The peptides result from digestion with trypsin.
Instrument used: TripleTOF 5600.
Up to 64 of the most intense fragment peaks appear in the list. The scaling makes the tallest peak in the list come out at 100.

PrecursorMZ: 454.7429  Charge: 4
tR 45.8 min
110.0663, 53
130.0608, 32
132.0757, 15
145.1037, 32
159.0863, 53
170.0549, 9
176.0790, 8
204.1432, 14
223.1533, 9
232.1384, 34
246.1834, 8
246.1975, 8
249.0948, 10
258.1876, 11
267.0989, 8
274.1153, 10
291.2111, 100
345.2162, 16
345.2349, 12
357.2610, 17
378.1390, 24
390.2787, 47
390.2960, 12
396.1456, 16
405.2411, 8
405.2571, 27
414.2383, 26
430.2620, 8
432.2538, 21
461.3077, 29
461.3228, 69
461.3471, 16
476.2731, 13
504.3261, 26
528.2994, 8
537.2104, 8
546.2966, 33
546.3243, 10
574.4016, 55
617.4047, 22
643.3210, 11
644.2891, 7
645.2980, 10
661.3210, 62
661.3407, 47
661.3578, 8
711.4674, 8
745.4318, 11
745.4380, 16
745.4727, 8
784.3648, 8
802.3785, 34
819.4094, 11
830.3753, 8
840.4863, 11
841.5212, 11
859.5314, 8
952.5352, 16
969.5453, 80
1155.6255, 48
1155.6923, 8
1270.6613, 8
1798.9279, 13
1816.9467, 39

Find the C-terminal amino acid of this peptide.
Lysine, i.e. K.

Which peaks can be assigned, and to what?
m/z 291.2111: y1
m/z 969.5453: y7
m/z 461.3228: y3
m/z 661.3210: b5
m/z 574.4016: y4
m/z 1155.6255: y8
m/z 390.2787: y2
m/z 232.1384: b1
m/z 546.2966: b4
m/z 414.2383: b3-H2O
m/z 432.2538: b3
m/z 952.5352: y7-NH3
m/z 204.1432: a1
m/z 476.2731: y7-H2O++
m/z 840.4863: y6
m/z 643.3210: b5-H2O
m/z 830.3753: b6-NH3
m/z 711.4674: y5
m/z 528.2994: b4-H2O
m/z 1270.6613: y9
m/z 644.2891: b5-NH3

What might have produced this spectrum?
* [iTRAQ4plex]-SLSNDWEEHLAVK[iTRAQ4plex]	0.99

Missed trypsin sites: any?
None.

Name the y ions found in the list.
y1, y2, y3, y4, y5, y6, y7, y8 and y9.

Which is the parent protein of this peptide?
Heat shock protein 90-2 (HSP90-2, P55737), residues 286 to 298; it is shared, with other genes numbering 9.